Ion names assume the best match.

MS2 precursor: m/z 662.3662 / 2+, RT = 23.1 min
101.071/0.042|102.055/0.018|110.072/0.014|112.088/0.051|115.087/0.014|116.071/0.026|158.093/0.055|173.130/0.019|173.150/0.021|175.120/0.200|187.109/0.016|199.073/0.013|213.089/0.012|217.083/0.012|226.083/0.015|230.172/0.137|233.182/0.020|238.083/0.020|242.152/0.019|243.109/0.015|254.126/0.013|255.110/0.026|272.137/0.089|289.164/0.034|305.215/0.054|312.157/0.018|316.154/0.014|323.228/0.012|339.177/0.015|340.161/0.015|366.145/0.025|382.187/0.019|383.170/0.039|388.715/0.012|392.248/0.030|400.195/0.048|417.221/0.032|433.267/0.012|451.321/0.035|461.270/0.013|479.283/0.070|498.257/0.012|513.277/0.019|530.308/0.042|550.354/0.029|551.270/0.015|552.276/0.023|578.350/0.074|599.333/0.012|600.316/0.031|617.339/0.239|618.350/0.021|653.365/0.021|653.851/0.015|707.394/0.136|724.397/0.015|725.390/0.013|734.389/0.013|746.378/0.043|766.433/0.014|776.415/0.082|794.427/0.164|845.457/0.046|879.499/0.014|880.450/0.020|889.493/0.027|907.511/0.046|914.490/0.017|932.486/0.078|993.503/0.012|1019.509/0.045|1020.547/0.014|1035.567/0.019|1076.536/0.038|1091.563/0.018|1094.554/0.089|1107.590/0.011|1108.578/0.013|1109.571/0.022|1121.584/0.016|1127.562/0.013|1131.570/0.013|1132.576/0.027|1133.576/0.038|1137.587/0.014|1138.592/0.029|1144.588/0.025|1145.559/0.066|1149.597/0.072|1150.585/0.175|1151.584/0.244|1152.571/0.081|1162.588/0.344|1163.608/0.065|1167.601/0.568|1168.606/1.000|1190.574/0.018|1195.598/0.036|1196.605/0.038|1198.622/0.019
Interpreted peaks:
- y1+, 175.120
- y2+, 289.164
- y3+, 417.221
- y4+, 530.308
- y5+, 617.339
- y6+, 746.378
- y7+, 845.457
- y8+, 932.486
- b1+, 392.248
- b2+, 479.283
- b3+, 578.350
- b4+, 707.394
- b5+, 794.427
- b6+, 907.511
- b7+, 1035.567
- y1-NH3+, 158.093
- y2-NH3+, 272.137
- y3-NH3+, 400.195
- y4-NH3+, 513.277
- y5-H2O+, 599.333
- y5-NH3+, 600.316
- b2-H2O+, 461.270
- b5-H2O+, 776.415
- b6-H2O+, 889.493
- b8-NH3+, 1132.576
- a3+, 550.354
- a5+, 766.433
- p-H2O++, 653.365
- p-NH3++, 653.851
- int SVE, 316.154
- immonium Q, 101.071
- immonium E, 102.055
- immonium R-NH3, 112.088
- cleaved tag, 305.215
Putative IDs:
1) [+304.2071]-SSVESLQNR 99%
Molecular formula: C48[13C]7H95N15[15N]2O20 | Theoretical neutral mass: 1322.7115 Da | Precursor error: +4.8 ppm | Share of listed intensity explained: 33% | Backbone bonds with an ion: 8 of 8 | Protein: TNF receptor-associated factor 3 (Traf3, Q60803) | Residues: 351-359 | Neutral mass: 1322.718 Da | Residues the ladder does not order: none

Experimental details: Organism: Mus musculus. Experimental condition: material: medial prefrontal cortex. The proteins were cleaved with trypsin. Instrument: Orbitrap Fusion Lumos.